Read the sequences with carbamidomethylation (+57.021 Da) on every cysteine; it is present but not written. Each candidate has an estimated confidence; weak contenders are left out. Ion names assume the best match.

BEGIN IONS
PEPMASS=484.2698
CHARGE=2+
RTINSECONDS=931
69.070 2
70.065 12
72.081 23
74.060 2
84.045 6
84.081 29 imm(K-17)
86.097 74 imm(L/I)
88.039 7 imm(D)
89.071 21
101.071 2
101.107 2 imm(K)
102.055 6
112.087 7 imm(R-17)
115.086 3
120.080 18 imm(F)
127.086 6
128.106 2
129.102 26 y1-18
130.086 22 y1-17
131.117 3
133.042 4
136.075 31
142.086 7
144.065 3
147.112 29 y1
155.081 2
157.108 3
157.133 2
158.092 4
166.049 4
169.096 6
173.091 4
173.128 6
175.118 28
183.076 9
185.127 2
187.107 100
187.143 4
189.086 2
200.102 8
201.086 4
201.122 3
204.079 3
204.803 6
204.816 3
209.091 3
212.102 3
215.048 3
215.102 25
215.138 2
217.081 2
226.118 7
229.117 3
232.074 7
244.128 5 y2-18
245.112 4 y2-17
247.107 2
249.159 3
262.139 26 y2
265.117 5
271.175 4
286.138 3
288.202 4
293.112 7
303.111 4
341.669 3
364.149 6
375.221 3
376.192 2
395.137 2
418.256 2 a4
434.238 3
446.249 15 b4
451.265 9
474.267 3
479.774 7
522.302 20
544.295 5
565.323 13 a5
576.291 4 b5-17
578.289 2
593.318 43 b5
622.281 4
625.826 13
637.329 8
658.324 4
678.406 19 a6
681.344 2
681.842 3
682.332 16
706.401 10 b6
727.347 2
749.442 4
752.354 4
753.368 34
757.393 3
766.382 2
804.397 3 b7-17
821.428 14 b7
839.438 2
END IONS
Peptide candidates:
1. RFAAFIDK (firm, 98%)
Modified residues: none
Molecular formula: C46H70N12O11
Observed mass: 966.525 Da
Termini: one end was not made by the enzyme
Residues the ladder does not order: R1-A4

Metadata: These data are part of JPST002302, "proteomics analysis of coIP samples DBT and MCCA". Sample: Mus musculus. The sample: genotype: wild type; treatment: anti-MCCA antibody pull-down. Proteins were digested with trypsin. Which instrument and fragmentation? Q Exactive and HCD.